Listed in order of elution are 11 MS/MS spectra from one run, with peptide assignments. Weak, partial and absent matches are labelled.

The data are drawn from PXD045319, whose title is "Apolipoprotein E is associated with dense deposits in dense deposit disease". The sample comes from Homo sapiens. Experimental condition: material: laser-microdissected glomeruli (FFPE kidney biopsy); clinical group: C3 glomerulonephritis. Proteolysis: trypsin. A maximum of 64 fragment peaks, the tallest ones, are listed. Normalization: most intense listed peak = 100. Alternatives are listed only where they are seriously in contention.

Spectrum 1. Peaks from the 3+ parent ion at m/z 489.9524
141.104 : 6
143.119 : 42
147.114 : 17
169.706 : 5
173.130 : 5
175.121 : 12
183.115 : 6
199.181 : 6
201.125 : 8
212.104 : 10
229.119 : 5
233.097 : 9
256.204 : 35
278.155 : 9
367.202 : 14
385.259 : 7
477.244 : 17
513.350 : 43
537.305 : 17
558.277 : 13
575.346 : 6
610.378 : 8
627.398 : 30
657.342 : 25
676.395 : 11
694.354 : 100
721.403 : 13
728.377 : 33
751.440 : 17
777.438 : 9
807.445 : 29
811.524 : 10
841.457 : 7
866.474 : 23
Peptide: [Carbamidomethyl]-KGEWVALNPLRK (speculative); K[Carbamidomethyl]GEWVALNPLRK (speculative); KGE[Carbamidomethyl]WVALNPLRK (speculative)
Localization is not certain.
Observed mass: 1466.835 Da
Assigned peaks for the first candidate:
147.114,y(1)
513.350,y(4)
558.277,b(4)
610.378,y(5)-17
627.398,y(5)
657.342,b(5)
728.377,b(6)
811.524,y(7)
841.457,b(7)

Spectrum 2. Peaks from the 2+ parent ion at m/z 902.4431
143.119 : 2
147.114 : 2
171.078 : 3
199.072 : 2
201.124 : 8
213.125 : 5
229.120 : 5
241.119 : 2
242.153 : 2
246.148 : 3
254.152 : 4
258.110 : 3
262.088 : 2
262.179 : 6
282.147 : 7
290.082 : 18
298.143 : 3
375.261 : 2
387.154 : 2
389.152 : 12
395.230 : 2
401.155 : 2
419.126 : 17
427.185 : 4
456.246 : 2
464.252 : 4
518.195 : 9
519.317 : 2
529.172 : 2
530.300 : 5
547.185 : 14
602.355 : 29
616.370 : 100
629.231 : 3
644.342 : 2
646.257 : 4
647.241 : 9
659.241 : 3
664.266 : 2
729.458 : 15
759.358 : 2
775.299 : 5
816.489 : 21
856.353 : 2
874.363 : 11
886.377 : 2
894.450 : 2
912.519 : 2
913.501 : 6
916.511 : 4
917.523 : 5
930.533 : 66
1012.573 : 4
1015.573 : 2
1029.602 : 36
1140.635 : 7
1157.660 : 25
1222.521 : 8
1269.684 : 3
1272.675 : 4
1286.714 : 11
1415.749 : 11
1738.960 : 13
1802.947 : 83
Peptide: unknown
Observed mass: 1802.872 Da

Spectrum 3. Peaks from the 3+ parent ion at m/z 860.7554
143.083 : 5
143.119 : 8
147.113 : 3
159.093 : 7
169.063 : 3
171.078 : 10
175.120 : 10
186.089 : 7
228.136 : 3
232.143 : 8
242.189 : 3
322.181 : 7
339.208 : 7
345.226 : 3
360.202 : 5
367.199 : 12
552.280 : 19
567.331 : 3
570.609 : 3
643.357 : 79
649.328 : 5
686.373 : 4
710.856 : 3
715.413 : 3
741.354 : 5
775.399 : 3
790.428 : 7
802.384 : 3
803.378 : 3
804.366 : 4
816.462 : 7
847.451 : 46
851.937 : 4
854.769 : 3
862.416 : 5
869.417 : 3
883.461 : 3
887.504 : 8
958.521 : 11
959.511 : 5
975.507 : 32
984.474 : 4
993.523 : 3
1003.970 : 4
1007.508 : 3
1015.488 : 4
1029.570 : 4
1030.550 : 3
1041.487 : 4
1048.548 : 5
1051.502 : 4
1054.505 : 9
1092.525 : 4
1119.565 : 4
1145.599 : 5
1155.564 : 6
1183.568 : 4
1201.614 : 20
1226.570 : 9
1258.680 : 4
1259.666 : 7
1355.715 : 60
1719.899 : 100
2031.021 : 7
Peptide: GQP[Oxidation]GPVGPQGYNGPP[Oxidation]GLQGFP[Oxidation]GLQGR (speculative)
Observed mass: 2579.244 Da
Assigned peaks:
143.083,int P[Oxidation]G-28
169.063,b(2)-17
171.078,int P[Oxidation]G
175.120,y(1)
186.089,b(2)
232.143,y(2)
322.181,y(6)^2
360.202,y(3)
367.199,int P[Oxidation]GPV
552.280,b(6)
643.357,y(6)
790.428,y(7)
847.451,y(8)
854.769,precursor-18^3
975.507,y(9)
1054.505,b(11)
1145.599,y(11)
1258.680,y(12)
1355.715,y(13)

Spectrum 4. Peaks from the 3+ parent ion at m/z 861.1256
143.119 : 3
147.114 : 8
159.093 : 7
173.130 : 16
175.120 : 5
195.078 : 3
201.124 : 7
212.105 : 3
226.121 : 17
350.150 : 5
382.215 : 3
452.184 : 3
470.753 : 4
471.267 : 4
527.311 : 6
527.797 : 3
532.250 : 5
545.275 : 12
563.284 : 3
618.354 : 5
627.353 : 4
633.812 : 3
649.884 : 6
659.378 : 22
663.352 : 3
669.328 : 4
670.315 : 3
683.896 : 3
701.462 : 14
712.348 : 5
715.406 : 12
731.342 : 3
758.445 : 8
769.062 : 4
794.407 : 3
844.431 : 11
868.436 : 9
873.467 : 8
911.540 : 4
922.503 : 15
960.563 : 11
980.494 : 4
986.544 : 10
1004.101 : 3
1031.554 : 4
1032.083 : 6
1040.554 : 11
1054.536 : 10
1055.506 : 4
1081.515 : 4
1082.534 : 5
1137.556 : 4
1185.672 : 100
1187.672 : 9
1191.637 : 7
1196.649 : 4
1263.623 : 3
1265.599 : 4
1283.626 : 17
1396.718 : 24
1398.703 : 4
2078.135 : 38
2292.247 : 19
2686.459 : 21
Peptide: no confident match
Observed mass: 2580.355 Da

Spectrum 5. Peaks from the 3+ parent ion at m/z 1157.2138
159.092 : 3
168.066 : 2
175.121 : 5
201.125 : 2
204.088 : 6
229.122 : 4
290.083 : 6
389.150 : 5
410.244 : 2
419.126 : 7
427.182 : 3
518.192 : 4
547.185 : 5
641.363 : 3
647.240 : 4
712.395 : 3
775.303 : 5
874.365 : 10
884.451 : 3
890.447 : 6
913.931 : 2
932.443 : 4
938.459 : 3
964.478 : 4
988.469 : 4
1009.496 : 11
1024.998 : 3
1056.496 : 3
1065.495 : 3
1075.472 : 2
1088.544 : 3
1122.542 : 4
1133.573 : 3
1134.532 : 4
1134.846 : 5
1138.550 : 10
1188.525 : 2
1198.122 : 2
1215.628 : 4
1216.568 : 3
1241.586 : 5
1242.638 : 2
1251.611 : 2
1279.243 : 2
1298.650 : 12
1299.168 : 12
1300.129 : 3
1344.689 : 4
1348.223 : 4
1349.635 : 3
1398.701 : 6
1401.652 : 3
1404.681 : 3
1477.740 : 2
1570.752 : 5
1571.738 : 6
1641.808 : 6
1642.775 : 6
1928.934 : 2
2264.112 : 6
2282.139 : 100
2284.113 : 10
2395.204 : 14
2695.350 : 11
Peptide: DIC[Carbamidomethyl]EEQVNSLPGSITK[Carbamidomethyl]AGDFLEANYMNLQR (fair)
Observed mass: 3468.620 Da
Assigned peaks:
175.121,y(1)
201.125,a(2)
229.122,b(2)
290.083,int C[Carbamidomethyl]E
389.150,b(3)
419.126,int C[Carbamidomethyl]EE
518.192,b(4)
547.185,int C[Carbamidomethyl]EEQ
641.363,int PGSITK[Carbamidomethyl]
647.240,b(5)
775.303,b(6)
874.365,b(7)
913.931,y(15)^2
938.459,y(7)
964.478,y(16)^2
1009.496,y(8)
1138.550,y(9)
1188.525,b(10)
1198.122,y(21)^2
1251.611,y(10)
1298.650,y(23)^2
1398.701,y(11)
1570.752,y(13)
1641.808,y(14)
2264.112,y(20)-18
2282.139,y(20)
2395.204,y(21)
2695.350,y(24)

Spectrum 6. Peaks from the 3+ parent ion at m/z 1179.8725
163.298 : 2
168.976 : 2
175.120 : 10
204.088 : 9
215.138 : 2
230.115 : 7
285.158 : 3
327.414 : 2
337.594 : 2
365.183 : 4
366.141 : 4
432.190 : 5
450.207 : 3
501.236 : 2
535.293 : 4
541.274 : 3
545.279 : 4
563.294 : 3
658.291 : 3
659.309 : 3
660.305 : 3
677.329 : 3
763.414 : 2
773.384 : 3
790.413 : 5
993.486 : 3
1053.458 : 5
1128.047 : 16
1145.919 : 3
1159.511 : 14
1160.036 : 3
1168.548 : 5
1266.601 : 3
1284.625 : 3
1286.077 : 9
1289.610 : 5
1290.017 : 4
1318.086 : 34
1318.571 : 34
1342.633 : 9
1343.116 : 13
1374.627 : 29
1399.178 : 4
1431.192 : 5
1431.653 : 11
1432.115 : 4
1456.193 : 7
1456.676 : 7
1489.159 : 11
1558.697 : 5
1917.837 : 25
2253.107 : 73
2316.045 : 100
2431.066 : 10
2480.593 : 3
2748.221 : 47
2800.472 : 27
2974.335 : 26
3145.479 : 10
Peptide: TAGYGINILGM[Oxidation]DPLSTPFDNEFYN[Deamidated]GLC[Carbamidomethyl]NRDR (fair); TAGYGINILGM[Oxidation]DPLSTPFDNEFYNGLC[Carbamidomethyl]N[Deamidated]RDR (speculative)
Localization is not certain.
From protein: Complement component C9 (C9, P02748)
Organism: Homo sapiens
Observed mass: 3536.596 Da
Assigned peaks for the first candidate:
175.120,y(1)
230.115,b(3)
285.158,int GIN
432.190,b(5)-18
450.207,b(5)
535.293,a(6)
545.279,b(6)-18
563.294,b(6)
658.291,y(10)^2
659.309,b(7)-18
660.305,b(7)-17
677.329,b(7)
773.384,b(8)-17
790.413,b(8)
1053.458,y(17)^2
1286.077,y(22)-64^2
1318.086,y(22)^2
1374.627,y(23)^2
1558.697,y(12)
1917.837,y(15)
2316.045,y(19)
2431.066,y(20)
2748.221,y(23)
3145.479,y(27)

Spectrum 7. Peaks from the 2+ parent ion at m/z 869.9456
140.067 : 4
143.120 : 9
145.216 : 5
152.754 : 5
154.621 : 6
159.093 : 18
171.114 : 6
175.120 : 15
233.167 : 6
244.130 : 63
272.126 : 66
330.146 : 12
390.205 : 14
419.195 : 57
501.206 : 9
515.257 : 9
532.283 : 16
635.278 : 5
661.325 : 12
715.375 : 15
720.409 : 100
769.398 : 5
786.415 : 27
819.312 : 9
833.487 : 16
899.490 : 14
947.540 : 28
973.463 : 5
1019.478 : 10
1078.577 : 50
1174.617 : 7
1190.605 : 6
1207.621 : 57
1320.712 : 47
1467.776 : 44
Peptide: [Carbamidomethyl]-DVFLEMNIPYSVVR (fair)
Observed mass: 1737.877 Da
Assigned peaks:
175.120,y(1)
244.130,a(2)
272.126,b(2)
390.205,int FLE
419.195,b(3)
532.283,b(4)
661.325,b(5)
720.409,y(6)
833.487,y(7)
947.540,y(8)
1078.577,y(9)
1190.605,y(10)-17
1207.621,y(10)
1320.712,y(11)
1467.776,y(12)

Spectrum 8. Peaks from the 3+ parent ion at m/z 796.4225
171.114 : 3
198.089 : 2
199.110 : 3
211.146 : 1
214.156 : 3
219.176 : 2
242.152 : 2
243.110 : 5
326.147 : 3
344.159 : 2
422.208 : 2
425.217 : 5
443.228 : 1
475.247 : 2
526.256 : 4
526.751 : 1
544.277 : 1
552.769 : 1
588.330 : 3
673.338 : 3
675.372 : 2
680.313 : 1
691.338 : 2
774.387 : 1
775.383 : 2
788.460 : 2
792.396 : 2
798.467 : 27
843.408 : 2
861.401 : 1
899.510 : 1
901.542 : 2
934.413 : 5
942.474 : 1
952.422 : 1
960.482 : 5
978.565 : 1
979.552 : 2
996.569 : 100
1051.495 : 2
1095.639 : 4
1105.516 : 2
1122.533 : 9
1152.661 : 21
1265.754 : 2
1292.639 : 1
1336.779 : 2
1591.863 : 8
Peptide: [Carbamidomethyl]-GQTVTFTC[Carbamidomethyl]VAIGVPTPIINWR (fair)
Observed mass: 2386.246 Da
Assigned peaks:
171.114,int VA
199.110,int PT
211.146,int PI
242.152,int AIG
243.110,b(2)
326.147,b(3)-18
344.159,b(3)
425.217,b(4)-18
443.228,b(4)
475.247,y(3)
544.277,b(5)
588.330,y(4)
673.338,b(6)-18
691.338,b(6)
774.387,b(7)-18
792.396,b(7)
798.467,y(6)
899.510,y(7)
934.413,b(8)-18
952.422,b(8)
978.565,y(8)-18
979.552,y(8)-17
996.569,y(8)
1051.495,b(9)
1095.639,y(9)
1105.516,b(10)-17
1122.533,b(10)
1152.661,y(10)
1265.754,y(11)
1292.639,b(12)
1336.779,y(12)

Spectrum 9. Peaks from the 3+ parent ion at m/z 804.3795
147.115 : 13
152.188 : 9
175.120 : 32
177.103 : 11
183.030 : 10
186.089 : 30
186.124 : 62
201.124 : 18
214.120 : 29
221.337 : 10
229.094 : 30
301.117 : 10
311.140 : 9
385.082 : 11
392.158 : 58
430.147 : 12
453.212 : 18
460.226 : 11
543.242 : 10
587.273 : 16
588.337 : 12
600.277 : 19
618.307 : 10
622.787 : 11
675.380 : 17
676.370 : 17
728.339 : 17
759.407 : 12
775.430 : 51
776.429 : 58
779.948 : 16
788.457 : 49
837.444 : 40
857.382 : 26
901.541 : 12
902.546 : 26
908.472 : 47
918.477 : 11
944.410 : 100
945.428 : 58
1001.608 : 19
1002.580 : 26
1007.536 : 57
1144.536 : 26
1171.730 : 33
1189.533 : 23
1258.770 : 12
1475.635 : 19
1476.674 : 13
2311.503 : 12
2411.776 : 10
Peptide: NNYLFGLISDESISEQFYDR as its M+1 isotope (firm)
Molecular formula: C108H156N26O37
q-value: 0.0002
From protein: Secreted phosphoprotein 24 (SPP2, Q13103)
Organism: Homo sapiens
Observed mass: 2410.117 Da (M+1 peak)
Order taken from the database: L4-I8, S9-E11, S12-I13, Y18-D19
Assigned peaks:
175.120,y(1)
229.094,b(2)
392.158,b(3)
453.212,y(3)
600.277,y(4)
728.339,y(5)
857.382,y(6)
918.477,b(8)-17
944.410,y(7)
1144.536,y(9)
1475.635,y(12)

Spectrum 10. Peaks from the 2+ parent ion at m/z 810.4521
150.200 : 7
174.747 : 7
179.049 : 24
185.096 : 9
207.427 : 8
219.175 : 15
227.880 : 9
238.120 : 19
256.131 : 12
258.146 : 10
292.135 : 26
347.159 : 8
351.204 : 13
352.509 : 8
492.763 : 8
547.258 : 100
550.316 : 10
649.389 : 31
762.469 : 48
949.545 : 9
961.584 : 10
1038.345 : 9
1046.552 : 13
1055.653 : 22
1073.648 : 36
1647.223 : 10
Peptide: LWLHVLPTLPGTLC[Carbamidomethyl] (good)
Molecular formula: C77H122N18O18S
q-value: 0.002
From protein: Inhibin beta E chain (INHBE, P58166)
Organism: Homo sapiens
Observed mass: 1618.890 Da
Peptide ends: one end was not made by the enzyme
Order taken from the database: L1-H4, P7-L9, P10-T12
Assigned peaks:
179.049,y(1)
238.120,int PGT-18
256.131,int PGT
292.135,y(2)
547.258,y(5)
550.316,b(4)
649.389,b(5)
762.469,b(6)
1055.653,b(9)-18
1073.648,b(9)

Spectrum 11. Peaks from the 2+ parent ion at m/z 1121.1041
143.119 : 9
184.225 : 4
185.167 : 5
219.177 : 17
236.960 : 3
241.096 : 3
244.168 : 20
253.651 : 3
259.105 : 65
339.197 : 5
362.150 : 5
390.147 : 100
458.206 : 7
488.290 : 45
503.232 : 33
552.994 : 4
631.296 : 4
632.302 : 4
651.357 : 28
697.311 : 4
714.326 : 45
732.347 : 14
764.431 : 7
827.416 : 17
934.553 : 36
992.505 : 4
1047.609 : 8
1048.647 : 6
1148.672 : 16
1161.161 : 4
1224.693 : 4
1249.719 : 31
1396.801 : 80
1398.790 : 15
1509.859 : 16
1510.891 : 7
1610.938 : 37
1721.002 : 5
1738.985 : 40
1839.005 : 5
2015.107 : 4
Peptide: [Carbamidomethyl]-SNMIQTIFTTIGLLYPFPK (fair)
Observed mass: 2240.194 Da
Assigned peaks:
241.096,b(2)-18
244.168,y(2)
259.105,b(2)
362.150,a(3)
390.147,b(3)
488.290,y(4)
503.232,b(4)
631.296,b(5)
651.357,y(5)
714.326,b(6)-18
732.347,b(6)
764.431,y(6)
827.416,b(7)-18
934.553,y(8)
992.505,b(8)
1047.609,y(9)
1148.672,y(10)
1249.719,y(11)
1396.801,y(12)
1509.859,y(13)
1610.938,y(14)
1721.002,y(15)-18
1738.985,y(15)